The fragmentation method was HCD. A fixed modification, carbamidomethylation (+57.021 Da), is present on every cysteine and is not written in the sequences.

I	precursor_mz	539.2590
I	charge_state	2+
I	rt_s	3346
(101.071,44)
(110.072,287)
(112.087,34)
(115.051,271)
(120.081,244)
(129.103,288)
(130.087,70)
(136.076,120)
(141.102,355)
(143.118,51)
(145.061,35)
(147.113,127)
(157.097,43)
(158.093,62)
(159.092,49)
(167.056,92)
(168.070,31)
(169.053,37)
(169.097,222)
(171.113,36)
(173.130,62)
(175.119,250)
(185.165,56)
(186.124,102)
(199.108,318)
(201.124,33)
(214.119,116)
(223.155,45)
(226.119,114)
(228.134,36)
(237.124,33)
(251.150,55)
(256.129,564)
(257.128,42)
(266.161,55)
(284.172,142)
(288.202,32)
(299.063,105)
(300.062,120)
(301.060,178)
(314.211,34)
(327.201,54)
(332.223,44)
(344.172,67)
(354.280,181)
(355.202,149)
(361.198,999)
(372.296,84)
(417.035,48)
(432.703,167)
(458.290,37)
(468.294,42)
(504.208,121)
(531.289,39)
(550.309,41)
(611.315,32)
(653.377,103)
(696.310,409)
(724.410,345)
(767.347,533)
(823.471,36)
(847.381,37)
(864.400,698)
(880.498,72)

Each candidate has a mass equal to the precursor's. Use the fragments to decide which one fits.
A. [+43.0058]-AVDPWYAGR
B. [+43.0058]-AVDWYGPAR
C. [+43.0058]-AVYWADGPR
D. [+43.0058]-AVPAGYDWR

D: [+43.0058]-AVPAGYDWR. b and y ions with a match: 5 for A, 5 for B, 5 for C and 8 for D.

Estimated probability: 0.99
Matched peaks:
112.087  imm. R-NH3
115.051  b1
136.076  imm. Y
141.102  int(PA-CO)
158.093  y1-NH3
159.092  imm. W
169.097  int(PA)
175.119  y1
186.124  a2
214.119  b2
226.119  int(PAG)
344.172  y2-NH3
361.198  y2
432.703  y7(2+)
504.208  int(PAGYD)
696.310  y5
767.347  y6
847.381  y7-NH3
864.400  y7